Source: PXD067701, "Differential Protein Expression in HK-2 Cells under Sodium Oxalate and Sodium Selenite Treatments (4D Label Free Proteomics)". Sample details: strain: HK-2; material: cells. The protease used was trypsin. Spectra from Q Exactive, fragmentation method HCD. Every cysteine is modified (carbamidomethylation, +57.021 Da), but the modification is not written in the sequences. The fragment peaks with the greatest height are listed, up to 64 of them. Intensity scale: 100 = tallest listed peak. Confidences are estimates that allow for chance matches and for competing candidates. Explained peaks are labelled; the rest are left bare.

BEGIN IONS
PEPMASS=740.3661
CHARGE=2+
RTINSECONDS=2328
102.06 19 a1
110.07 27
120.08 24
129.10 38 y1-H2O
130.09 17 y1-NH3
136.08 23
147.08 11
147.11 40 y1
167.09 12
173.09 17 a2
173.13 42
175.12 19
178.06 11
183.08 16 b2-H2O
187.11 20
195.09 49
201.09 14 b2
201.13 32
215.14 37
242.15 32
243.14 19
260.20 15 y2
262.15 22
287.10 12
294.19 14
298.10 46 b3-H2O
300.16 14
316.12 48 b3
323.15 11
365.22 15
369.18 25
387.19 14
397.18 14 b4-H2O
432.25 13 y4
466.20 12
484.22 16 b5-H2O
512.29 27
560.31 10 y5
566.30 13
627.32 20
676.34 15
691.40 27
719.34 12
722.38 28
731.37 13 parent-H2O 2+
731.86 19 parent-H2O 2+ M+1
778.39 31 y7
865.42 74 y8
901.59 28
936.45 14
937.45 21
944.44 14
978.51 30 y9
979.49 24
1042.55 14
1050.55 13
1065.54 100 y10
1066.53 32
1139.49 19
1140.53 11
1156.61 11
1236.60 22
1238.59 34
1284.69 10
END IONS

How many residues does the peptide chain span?
14 residues in total.

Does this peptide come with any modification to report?
No, none.

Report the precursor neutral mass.
The m/z less the proton mass (1.00728), all multiplied by 2, is 1478.718 Da.

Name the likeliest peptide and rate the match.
{"EADVSLSSMQGDLK": 0.99}

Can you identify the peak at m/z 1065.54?
Peak at m/z 1065.54, assigned y10: the last 10 residues (SLSSMQGDLK), charge 1+.

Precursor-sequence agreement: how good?
Against the calculated m/z of 740.3534, the error is +17.1 ppm.

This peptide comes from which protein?
Protein AHNAK2 (AHNAK2, Q8IVF2), residues 864 to 877.

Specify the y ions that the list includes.
y1, y2, y4, y5, y7, y8, y9 and y10.